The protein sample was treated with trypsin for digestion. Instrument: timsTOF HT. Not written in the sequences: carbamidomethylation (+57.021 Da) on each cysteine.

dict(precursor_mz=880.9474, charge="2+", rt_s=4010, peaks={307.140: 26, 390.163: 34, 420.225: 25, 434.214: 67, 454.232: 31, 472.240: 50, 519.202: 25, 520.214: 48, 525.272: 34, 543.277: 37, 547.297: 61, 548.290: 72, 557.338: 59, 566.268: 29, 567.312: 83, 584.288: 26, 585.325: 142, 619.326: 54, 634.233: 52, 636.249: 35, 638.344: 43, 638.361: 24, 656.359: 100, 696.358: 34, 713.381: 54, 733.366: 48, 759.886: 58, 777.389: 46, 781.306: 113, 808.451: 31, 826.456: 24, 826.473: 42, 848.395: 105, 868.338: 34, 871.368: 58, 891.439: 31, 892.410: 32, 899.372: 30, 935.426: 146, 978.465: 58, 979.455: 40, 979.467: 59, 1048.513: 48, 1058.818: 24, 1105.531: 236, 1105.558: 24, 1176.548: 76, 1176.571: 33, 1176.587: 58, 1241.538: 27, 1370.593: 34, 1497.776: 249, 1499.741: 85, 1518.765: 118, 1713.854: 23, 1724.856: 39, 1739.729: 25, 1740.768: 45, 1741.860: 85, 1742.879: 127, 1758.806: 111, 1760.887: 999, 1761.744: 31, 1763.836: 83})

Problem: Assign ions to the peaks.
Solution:
434.214  y3 +MQR
547.297  y4 +I
733.366  y6 +GE
848.395  y7 +D
935.426  y8 +S
1048.513  y9 +L
1105.531  y10 +G
1176.571  y11 +A
1518.765  y14 +QTL
759.886  y14^2+
472.240  b4
585.325  b5 +L
656.359  b6 +A
713.381  b7 +G
826.473  b8 +L
454.232  b4-H2O
567.312  b5-H2O
638.344  b6-H2O
696.358  b7-NH3
808.451  b8-H2O
1760.887  precursor

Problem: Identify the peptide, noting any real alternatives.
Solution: LEQTLAGLSDGEIMQR
ID confidence: confident